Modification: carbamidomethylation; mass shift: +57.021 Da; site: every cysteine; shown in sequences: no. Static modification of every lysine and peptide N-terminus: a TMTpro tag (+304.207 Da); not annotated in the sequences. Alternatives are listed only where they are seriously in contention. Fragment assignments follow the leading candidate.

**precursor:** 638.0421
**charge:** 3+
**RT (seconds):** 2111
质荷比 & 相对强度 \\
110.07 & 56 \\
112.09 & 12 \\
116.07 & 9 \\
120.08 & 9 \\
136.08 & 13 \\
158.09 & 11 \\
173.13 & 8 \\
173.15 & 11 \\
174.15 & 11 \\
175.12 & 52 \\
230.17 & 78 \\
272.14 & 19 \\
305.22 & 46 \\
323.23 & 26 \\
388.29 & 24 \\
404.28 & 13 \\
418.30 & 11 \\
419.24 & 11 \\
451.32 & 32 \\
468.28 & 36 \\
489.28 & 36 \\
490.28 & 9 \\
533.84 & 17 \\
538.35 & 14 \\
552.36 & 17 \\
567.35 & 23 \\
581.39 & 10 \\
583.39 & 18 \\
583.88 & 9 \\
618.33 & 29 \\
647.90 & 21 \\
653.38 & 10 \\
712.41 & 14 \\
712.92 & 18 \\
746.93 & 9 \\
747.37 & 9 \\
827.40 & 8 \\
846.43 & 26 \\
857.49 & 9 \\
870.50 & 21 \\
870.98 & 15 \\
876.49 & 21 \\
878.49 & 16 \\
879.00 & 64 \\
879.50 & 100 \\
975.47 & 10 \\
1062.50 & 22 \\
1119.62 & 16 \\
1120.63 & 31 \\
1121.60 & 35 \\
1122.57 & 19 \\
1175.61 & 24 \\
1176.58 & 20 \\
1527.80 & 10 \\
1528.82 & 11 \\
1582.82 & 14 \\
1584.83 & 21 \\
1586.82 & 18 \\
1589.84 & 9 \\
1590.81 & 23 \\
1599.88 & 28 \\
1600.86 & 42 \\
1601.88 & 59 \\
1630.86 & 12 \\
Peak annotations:
* 112.09 = immonium R-NH3
* 158.09 = y1-NH3
* 175.12 = y1
* 272.14 = y2-NH3
* 305.22 = intact tag
* 489.28 = y4
* 533.84 = b4++
* 618.33 = y5
* 647.90 = b6++
* 712.41 = b7++
* 712.92 = b7++ M+1
* 746.93 = b8-H2O++
* 747.37 = y6
* 846.43 = y7
* 975.47 = y8
* 1062.50 = y9
* 1175.61 = y10
Proposed peptide: KLSEVEESINR - very high, 99%
Modifications: only the fixed ones
Calculated monoisotopic mass: 1911.0922 Da
Precursor mass error: +6.4 ppm
Explained intensity: 26%
Cleavages seen: 8 of 10
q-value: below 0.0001
Protein: COMM domain-containing protein 1 (Commd1, Q8K4M5)
Protein positions: 173-183
Observed mass: 1911.104 Da

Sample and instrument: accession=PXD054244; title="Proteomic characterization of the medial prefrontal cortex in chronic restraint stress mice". Biological source: Mus musculus. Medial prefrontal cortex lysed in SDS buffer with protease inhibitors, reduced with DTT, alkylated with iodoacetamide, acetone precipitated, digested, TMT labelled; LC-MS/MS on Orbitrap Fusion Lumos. Experimental condition: material: medial prefrontal cortex. Proteins were proteolysed with trypsin. Acquisition was done on Orbitrap Fusion Lumos.